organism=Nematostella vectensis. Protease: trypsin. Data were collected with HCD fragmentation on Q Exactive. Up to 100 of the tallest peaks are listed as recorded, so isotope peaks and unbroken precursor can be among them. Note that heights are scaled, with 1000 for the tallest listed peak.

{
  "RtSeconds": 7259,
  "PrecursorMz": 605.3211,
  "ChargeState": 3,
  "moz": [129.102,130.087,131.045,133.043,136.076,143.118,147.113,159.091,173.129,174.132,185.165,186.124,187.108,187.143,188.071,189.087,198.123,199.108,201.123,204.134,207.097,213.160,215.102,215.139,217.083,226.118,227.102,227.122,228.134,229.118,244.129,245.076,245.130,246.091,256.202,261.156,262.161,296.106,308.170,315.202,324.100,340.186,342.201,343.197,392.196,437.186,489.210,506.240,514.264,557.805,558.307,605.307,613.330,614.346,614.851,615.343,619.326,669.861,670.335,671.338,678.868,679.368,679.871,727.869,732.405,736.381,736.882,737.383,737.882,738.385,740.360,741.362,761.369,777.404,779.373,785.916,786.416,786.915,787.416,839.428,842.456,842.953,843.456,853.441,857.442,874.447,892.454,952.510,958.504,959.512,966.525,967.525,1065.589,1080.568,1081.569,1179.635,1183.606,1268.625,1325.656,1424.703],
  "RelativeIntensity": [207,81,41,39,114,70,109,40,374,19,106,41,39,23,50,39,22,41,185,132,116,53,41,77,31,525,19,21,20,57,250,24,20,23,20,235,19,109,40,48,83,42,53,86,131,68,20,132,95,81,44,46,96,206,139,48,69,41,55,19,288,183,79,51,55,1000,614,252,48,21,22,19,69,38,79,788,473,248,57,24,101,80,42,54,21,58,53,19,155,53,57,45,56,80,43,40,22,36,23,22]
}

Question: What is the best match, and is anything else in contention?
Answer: (+43.01)-SLVDELRPEIINMGGK, highly likely, 90%

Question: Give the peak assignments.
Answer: 129.102 -> y(1)-H2O, 130.087 -> y(1)-NH3, 131.045 -> b(1), 147.113 -> y(1), 185.165 -> LV-CO internal, 186.124 -> y(2)-H2O, 187.108 -> y(2)-NH3, 199.108 -> PE-CO internal, 204.134 -> y(2), 213.160 -> LV internal, 215.102 -> VD internal, 217.083 -> DE-CO internal, 226.118 -> b(2)-H2O, 227.102 -> PE internal, 227.122 -> b(2)-H2O isotope, 228.134 -> IN internal, 244.129 -> b(2), 245.076 -> DE internal, 245.130 -> b(2) isotope, 246.091 -> NM internal, 261.156 -> y(3), 262.161 -> y(3) isotope, 315.202 -> a(3), 340.186 -> PEI internal, 343.197 -> b(3), 392.196 -> y(4), 489.210 -> y(5)-NH3, 506.240 -> y(5), 514.264 -> DELR internal, 557.805 -> y(10)++, 558.307 -> y(10)++ isotope, 614.346 -> y(11)++, 614.851 -> y(11)++ isotope, 619.326 -> y(6), 669.861 -> y(12)-H2O++, 678.868 -> y(12)++, 679.368 -> y(12)++ isotope, 679.871 -> y(12)++ 2nd isotope, 727.869 -> y(13)-NH3++, 732.405 -> y(7), 736.381 -> y(13)++, 736.882 -> y(13)++ isotope, 737.383 -> y(13)++ 2nd isotope, 737.882 -> y(13)++ 3rd isotope, 777.404 -> b(13)++, 785.916 -> y(14)++, 786.416 -> y(14)++ isotope, 786.915 -> y(14)++ 2nd isotope, 787.416 -> y(14)++ 3rd isotope, 839.428 -> b(7)-NH3, 842.456 -> y(15)++, 842.953 -> y(15)++ isotope, 843.456 -> y(15)++ 2nd isotope, 958.504 -> y(9), 959.512 -> y(9) isotope